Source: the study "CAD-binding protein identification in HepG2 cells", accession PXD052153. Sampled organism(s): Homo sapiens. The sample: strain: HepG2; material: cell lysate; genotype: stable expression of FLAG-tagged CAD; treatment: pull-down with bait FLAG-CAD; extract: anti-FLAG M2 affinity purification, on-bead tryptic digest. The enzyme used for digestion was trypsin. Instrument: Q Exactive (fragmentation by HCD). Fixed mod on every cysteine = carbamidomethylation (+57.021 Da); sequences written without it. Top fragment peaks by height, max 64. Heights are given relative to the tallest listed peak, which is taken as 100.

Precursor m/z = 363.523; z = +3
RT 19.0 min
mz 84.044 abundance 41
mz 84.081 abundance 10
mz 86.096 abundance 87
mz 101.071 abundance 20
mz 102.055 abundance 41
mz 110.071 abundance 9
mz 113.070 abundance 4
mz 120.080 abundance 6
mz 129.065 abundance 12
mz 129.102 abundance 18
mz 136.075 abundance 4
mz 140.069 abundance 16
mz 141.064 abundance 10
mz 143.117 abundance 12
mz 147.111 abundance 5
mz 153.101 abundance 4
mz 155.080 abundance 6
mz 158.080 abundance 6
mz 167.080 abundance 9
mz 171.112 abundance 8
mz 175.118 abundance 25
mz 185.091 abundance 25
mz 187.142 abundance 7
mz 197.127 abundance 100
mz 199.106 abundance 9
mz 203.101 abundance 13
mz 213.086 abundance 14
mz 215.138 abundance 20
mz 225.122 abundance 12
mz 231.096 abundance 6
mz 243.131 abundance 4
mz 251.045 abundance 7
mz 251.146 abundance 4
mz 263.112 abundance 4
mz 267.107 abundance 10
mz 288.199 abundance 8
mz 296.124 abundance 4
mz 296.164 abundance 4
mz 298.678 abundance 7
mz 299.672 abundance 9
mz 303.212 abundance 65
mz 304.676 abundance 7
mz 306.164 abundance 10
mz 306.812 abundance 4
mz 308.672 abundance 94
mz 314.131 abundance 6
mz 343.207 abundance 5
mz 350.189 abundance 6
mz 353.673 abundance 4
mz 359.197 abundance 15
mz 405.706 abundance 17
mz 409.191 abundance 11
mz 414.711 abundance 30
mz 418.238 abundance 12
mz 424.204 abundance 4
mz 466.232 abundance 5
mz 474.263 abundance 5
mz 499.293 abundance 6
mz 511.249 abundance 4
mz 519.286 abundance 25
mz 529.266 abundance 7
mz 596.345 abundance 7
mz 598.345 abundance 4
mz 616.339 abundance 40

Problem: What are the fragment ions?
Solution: 308.67 [y5++] | 86.10 [immonium L/I] | 303.21 [y2] | 84.04 [immonium E-H2O] | 102.06 [a1] | 616.34 [y5] | 414.71 [y7-H2O++] | 175.12 [y1] | 519.29 [y4] | 215.14 [a2] | 359.20 [y6++] | 213.09 [int(ET-H2O)] | 203.10 [int(ET-CO)] | 418.24 [y3] | 225.12 [b2-H2O] | 84.08 [immonium K-NH3] | 199.11 [int(TP)] | 171.11 [int(TP-CO)] | 314.13 [int(PTD)] | 350.19 [y6-H2O++] | 231.10 [int(ET)] | 243.13 [b2] | 296.12 [int(PTD-H2O)]

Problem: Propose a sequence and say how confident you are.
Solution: ELETPTDKR
Match probability: 99%
Alternative assignments: none in contention

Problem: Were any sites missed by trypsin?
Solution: 1; cleavage was missed after K8.

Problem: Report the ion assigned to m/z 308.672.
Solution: m/z 308.672 represents y5++, namely the last 5 residues (PTDKR), charge 2+.

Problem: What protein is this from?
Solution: Multifunctional protein CAD (CAD, P27708), residues 801 to 809.